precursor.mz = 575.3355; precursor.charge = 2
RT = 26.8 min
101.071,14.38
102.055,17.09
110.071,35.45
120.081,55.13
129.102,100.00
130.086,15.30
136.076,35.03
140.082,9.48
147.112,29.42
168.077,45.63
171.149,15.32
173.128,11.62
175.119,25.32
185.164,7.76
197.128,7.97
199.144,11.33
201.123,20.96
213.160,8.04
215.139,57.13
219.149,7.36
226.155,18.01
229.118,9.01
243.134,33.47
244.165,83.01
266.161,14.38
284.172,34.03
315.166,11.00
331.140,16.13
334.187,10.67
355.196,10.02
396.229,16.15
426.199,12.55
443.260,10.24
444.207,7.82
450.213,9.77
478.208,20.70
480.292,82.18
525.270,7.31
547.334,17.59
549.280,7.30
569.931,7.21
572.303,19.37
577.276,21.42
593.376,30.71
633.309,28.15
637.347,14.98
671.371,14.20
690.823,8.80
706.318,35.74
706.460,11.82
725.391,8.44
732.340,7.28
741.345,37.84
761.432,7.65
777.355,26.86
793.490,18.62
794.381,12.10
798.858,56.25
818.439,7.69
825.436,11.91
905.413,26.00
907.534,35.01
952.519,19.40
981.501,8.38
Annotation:
147.11  y1
284.17  y2
480.29  y4
593.38  y5
706.46  y6
793.49  y7
907.53  y8
243.13  b2
444.21  b4
129.10  y1-H2O
130.09  y1-NH3
266.16  y2-H2O
426.20  b4-H2O
215.14  a2
315.17  NSI internal
334.19  PVH internal
102.06  immonium E
110.07  immonium H
Likeliest peptide: LENSIIPVHK 0.99
Modifications: none; Elemental formula: C52H88N14O15; Calculated mass: 1148.6554 Da; Matched intensity: 39%; Cleavages seen: 7 of 9; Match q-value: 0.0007; Taxon: Homo sapiens

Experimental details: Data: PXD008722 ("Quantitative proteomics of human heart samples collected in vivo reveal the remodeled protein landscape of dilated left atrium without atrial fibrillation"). Derived from Homo sapiens. Experimental condition: material: right atrium biopsy; clinical group: mitral valve regurgitation; fraction: 2. Digestion of the proteins employed trypsin. Recorded with HCD fragmentation (instrument: Q Exactive).